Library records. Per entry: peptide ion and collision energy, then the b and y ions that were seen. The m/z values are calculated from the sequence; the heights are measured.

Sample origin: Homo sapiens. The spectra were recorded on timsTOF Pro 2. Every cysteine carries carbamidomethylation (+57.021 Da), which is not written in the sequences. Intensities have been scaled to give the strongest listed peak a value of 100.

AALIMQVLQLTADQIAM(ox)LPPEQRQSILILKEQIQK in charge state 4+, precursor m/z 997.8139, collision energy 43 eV
256.166 55 b3
369.250 72 b4
500.290 100 b5
516.314 54 y4
628.349 38 b6
645.357 6 y5
656.914 61 y11 2+
727.417 96 b7
773.452 32 y6
840.501 30 b8
863.023 47 y14 2+
968.560 54 b9
976.070 11 y16 2+
1024.597 52 y17 2+
1081.139 51 y18 2+
1081.644 61 b10
1112.704 58 y9
1154.656 49 y19 2+
1190.175 52 y20 2+
1225.788 72 y10
1310.746 37 y22 2+
1368.755 15 b13
1454.302 20 y25 2+
1609.898 32 b15

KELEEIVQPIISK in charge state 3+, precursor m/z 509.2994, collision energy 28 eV
234.145 15 y2
279.186 16 y5 2+
347.229 8 y3
371.229 10 b3
371.703 15 b6 2+
460.313 10 y4
485.266 18 b8 2+
500.271 11 b4
557.366 100 y5
629.314 12 b5
685.424 33 y6
742.398 57 b6
784.493 29 y7
841.467 28 b7
969.525 8 b8

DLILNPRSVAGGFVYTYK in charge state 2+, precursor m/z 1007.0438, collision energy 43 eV
411.224 94 y3
455.286 36 b4
574.287 27 y4
1008.584 100 b9
1079.621 38 b10
1104.572 13 y10
1193.664 34 b12
1671.885 19 y15

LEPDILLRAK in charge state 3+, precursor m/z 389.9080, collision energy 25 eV
243.134 5 b2
374.251 66 y3
463.295 69 y8 2+
487.335 47 y4
600.419 100 y5
713.503 52 y6
828.530 52 y7

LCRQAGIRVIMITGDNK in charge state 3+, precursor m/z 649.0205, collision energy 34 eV
261.156 63 y2
478.266 83 b8 2+
534.252 90 y5
558.282 69 b4
629.319 99 b5
647.336 35 y6
649.863 97 b11 2+
686.340 28 b6
706.405 59 b12 2+
756.929 36 b13 2+
778.376 33 y7
785.439 100 b14 2+
799.424 16 b7
836.470 41 y15 2+
842.953 75 b15 2+
899.974 94 b16 2+
990.529 44 y9